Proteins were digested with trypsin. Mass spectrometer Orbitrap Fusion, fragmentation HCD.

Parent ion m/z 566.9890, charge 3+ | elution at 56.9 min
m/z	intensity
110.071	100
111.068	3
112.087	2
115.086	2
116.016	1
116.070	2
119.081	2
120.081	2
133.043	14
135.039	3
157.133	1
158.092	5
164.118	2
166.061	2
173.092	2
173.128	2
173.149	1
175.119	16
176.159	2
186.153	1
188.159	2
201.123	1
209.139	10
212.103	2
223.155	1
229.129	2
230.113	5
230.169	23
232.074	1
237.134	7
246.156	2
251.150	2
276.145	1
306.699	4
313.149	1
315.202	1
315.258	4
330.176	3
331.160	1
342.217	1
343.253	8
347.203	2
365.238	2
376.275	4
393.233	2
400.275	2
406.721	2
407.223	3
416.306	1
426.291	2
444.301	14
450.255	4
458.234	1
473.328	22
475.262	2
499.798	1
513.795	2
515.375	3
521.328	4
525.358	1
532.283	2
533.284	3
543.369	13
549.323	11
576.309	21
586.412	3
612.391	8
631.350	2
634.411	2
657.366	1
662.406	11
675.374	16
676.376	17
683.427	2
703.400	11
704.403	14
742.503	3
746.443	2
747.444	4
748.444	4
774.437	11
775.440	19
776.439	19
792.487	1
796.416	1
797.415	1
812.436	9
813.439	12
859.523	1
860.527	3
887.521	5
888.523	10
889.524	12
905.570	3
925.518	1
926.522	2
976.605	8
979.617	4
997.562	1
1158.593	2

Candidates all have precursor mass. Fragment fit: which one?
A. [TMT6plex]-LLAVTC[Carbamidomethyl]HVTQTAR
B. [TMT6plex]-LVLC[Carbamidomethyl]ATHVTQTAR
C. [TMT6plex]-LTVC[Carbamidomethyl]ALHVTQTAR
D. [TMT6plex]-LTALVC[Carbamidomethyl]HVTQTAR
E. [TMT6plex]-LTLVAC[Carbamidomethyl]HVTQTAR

C, that is, [TMT6plex]-LTVC[Carbamidomethyl]ALHVTQTAR. Tally of matched b and y ions: 10 for A, 10 for B, 15 for C, 11 for D and 11 for E.

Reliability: near certain
Annotated peaks:
m/z 110.07: imm. H
m/z 230.17: tag ion
m/z 576.31: y5
m/z 675.37: y6
m/z 175.12: y1
m/z 444.30: b2
m/z 133.04: imm. C(cam)
m/z 543.37: b3
m/z 774.44: b5
m/z 703.40: b4
m/z 209.14: int. HV-CO
m/z 812.44: y7
m/z 343.25: b1
m/z 237.13: int. HV
m/z 887.52: b6
m/z 158.09: y1-NH3
m/z 230.11: int. TQ
m/z 315.26: a1
m/z 330.18: y3-NH3
m/z 515.38: a3
m/z 251.15: int. LH
m/z 229.13: y2-NH3
m/z 475.26: y4
m/z 746.44: a5
m/z 112.09: imm. R-NH3
m/z 347.20: y3
m/z 173.13: int. TV-CO
m/z 246.16: y2
m/z 173.09: int. TA
m/z 406.72: y7^2
m/z 212.10: int. TQ-H2O
m/z 426.29: b2-H2O
m/z 223.16: int. LH-CO
m/z 458.23: y4-NH3
m/z 232.07: int. C[Carbamidomethyl]A
m/z 525.36: b3-H2O
m/z 331.16: int. TQT
m/z 925.52: y8
m/z 416.31: a2
m/z 859.52: a6
m/z 657.37: y6-H2O
m/z 313.15: int. TQT-H2O
m/z 201.12: int. TV